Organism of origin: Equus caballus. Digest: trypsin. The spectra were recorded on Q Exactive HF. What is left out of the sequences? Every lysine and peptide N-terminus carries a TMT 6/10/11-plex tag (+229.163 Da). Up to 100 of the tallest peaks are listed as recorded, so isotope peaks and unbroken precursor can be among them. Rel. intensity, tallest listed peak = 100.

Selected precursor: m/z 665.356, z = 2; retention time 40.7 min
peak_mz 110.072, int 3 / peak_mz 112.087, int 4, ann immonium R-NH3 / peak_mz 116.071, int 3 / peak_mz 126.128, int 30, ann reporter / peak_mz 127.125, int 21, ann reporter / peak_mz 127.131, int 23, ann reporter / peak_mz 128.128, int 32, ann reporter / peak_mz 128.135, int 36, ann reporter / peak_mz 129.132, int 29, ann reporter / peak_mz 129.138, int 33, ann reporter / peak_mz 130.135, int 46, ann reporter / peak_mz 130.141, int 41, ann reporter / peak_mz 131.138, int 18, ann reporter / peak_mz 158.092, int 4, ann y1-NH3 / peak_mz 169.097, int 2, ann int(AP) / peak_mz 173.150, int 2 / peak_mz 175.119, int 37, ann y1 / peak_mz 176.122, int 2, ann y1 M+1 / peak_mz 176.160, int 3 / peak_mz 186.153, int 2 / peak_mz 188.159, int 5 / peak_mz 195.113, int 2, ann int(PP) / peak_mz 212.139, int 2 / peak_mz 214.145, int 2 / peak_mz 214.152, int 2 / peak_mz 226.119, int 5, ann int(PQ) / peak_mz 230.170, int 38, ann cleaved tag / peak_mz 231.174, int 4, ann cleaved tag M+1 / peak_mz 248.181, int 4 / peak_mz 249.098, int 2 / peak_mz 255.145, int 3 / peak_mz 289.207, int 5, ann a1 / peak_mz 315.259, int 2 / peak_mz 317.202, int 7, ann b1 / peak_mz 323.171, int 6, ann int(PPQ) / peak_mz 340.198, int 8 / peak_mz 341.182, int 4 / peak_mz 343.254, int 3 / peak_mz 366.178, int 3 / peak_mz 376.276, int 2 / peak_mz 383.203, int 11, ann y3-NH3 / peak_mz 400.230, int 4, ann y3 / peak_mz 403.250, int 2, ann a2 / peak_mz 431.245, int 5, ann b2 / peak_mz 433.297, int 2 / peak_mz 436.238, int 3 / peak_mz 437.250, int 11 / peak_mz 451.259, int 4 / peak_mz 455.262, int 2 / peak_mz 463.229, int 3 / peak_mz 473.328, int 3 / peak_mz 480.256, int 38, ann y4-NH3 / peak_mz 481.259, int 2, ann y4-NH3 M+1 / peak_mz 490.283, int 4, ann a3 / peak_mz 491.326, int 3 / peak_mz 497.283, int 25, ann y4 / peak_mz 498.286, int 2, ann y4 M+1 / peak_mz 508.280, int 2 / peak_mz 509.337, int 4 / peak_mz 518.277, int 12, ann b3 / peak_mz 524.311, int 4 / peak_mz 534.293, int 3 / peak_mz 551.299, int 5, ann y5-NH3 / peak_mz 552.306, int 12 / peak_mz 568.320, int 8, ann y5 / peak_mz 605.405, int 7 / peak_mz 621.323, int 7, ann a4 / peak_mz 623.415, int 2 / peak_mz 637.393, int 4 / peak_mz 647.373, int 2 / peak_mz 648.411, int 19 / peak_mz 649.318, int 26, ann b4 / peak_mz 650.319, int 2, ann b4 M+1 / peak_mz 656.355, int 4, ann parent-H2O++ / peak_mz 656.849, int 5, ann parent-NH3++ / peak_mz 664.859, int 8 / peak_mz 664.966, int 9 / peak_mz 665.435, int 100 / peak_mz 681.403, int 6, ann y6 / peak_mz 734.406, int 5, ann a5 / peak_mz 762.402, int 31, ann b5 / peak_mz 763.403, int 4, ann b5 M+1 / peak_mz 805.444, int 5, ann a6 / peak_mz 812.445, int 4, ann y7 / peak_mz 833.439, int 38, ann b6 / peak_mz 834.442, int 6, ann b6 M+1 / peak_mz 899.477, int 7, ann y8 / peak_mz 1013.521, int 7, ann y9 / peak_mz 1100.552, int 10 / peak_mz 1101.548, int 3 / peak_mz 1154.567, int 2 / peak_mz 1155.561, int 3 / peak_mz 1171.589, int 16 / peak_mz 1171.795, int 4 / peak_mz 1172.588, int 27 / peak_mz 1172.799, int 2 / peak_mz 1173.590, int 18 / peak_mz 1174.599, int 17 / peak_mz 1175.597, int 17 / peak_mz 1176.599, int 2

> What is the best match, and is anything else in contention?
SNSMLAPPQR (firm, 99%)

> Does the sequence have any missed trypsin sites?
No site was missed.

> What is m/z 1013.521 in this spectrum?
The m/z 1013.521 peak is y9, meaning the last 9 residues (NSMLAPPQR), charge 1+.

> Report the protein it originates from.
Carnitine O-palmitoyltransferase 1, muscle isoform (CPT1B, F6S972), residues 629 to 638.